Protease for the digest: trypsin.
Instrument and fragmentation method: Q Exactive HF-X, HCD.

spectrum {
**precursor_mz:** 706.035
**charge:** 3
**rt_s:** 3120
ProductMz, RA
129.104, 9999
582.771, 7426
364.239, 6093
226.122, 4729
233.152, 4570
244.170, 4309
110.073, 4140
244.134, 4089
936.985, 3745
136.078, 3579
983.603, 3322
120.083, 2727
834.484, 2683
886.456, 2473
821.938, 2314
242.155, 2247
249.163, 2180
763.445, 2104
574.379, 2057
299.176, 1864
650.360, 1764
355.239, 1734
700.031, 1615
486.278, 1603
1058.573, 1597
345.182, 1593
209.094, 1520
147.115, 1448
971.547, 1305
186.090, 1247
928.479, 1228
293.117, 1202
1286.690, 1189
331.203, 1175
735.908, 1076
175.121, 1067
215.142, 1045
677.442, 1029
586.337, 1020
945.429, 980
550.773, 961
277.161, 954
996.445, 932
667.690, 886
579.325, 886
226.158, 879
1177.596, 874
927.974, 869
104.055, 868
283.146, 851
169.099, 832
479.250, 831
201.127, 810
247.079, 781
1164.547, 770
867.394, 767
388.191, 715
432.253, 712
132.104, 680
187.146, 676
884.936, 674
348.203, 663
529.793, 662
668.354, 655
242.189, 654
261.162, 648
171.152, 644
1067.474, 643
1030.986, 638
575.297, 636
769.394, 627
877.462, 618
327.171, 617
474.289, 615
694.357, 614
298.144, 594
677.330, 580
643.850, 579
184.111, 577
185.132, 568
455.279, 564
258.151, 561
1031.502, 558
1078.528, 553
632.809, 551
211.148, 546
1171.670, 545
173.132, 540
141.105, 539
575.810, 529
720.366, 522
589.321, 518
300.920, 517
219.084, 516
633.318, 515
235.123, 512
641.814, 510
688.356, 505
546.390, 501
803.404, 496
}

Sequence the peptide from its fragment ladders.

The precursor's neutral mass is 2115.083 Da, given m/z 706.035 and charge 3+.

The y series is read from the C-terminus and starts from water plus a proton (19.018):
y1 147.115: +128.097 = K
y2 244.170: +97.055 = P
y3 331.203: +87.033 = S
y4 432.253: +101.050 = T
y5 579.325: +147.072 = F
y6 650.360: +71.035 = A
y7 763.445: +113.085 = L/I
y8 834.484: +71.039 = A
y9 971.547: +137.063 = H
y10 1058.573: +87.026 = S
y11 1171.670: +113.097 = L/I
y12 1286.690: +115.020 = D
Remaining mass between the last y ion and MH+: 829.40 = a gap (residues unknown)

b-ion ladder, read starting at the N-terminus, from a single proton (1.007):
b2 244.134: +243.127 = a gap that fits D + K, or R + S (order open)
b3 345.182: +101.048 = T
b ion 945.429: +600.247 = a gap (residues unknown)

From b 345.182, y 1286.690 and the neutral mass: 485.23 = a gap (residues unknown)

These steps get as far as [243.127]T[485.23]DLSHALAFTSPK, leaving the gaps open. Each L may be isoleucine.

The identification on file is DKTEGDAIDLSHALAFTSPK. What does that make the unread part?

Gap 243.127 -> DK (243.122)
Gap 485.23 -> EGDAI (485.212)
Peptide mass: 2115.048 Da (calculated).

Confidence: almost certain
Labelled peaks: 110.073 imm(H), 120.083 imm(F), 129.104 y1-H2O, 147.115 y1, 226.122 b2-H2O, 226.158 y2-H2O, 244.134 b2, 244.170 y2, 327.171 b3-H2O, 331.203 y3, 345.182 b3, 432.253 y4, 486.278 y9(2+), 529.793 y10(2+), 579.325 y5, 586.337 y11(2+), 632.809 b12-H2O(2+), 641.814 b12(2+), 643.850 y12(2+), 650.360 y6, 667.690 y19(3+), 677.330 b13(2+), 700.031 parent-H2O(3+), 735.908 y14(2+), 763.445 y7, 769.394 b15(2+), 821.938 y16(2+), 834.484 y8, 877.462 y17-H2O(2+), 884.936 b17-NH3(2+), 886.456 y17(2+), 927.974 y18-H2O(2+), 928.479 y18-NH3(2+), 936.985 y18(2+), 945.429 b9, 971.547 y9, 1058.573 y10, 1171.670 y11, 1286.690 y12